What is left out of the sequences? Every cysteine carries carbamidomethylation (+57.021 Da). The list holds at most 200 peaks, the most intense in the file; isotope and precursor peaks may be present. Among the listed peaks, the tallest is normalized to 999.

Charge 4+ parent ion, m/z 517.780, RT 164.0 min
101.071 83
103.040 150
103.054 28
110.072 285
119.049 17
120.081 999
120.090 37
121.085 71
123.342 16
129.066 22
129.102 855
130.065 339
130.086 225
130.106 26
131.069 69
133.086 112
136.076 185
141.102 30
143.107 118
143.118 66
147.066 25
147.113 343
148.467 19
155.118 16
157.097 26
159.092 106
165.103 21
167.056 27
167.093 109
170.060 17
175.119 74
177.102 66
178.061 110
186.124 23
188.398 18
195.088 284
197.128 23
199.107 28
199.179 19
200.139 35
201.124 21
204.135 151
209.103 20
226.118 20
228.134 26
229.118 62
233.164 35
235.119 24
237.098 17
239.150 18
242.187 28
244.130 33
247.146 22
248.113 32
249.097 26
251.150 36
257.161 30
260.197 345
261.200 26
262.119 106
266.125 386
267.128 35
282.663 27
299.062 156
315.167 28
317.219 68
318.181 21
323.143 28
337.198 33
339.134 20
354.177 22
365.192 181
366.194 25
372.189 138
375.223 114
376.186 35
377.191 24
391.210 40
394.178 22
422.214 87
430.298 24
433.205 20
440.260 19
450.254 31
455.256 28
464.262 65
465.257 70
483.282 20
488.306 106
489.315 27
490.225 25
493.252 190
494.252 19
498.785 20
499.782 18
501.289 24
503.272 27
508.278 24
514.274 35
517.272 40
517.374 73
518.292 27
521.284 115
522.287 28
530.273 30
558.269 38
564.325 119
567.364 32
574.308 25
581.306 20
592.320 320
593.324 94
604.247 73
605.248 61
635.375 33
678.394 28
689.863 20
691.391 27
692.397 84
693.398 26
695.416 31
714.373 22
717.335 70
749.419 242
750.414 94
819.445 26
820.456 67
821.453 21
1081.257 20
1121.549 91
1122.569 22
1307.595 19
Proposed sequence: GHAVVGAVGAKDWAGGFLDLK
Conf.: 0.99
Modified residues: none | Calculated monoisotopic mass: 2067.0902 Da | Cleavages seen: 16 of 20 | Protein's organism: Homo sapiens | Observed mass: 2067.091 Da | Order taken from the database: G1-H2, G9-A10, K11-W13
Annotated peaks: 101.07 (int(GA-CO)); 110.07 (immonium H); 120.08 (immonium F); 121.09 (immonium F+i); 129.07 (int(GA)); 129.10 (y1-H2O); 130.09 (y1-NH3); 130.11 (y1-H2O+i); 147.11 (y1); 157.10 (int(VG)); 159.09 (immonium W); 167.09 (a2); 195.09 (b2); 200.14 (int(AK)); 201.12 (int(LD-CO)); 209.10 (int(HA)); 228.13 (int(VGA)); 229.12 (int(LD)); 242.19 (y2-H2O); 244.13 (int(KD)); 248.11 (b3-H2O); 257.16 (int(GAK)); 260.20 (y2); 261.20 (y2+i); 262.12 (int(GGF)); 266.13 (b3); 267.13 (b3+i); 315.17 (int(AKD)); 318.18 (int(GFL)); 337.20 (a4); 365.19 (b4); 366.19 (b4+i); 372.19 (int(GAKD)); 375.22 (y3); 376.19 (int(FLD)); 433.21 (int(GFLD)); 464.26 (b5); 488.31 (y4); 503.27 (b6-H2O); 521.28 (b6); 522.29 (b6+i); 564.33 (a7); 574.31 (b7-H2O); 592.32 (b7); 593.32 (b7+i); 635.38 (y5); 691.39 (b8); 692.40 (y6); 693.40 (y6+i); 749.42 (y7); 819.45 (b10); 820.46 (y8); 821.45 (y8+i)

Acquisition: Organism: Homo sapiens. Conditions of this sample: material: peripheral blood mononuclear cells; treatment: inflammatory stimulation; extract: cytoplasmic protein fraction; method: Q Exactive, shotgun LC-MS/MS. The peptides come from proteins digested with trypsin. For these spectra the fragmentation method was HCD.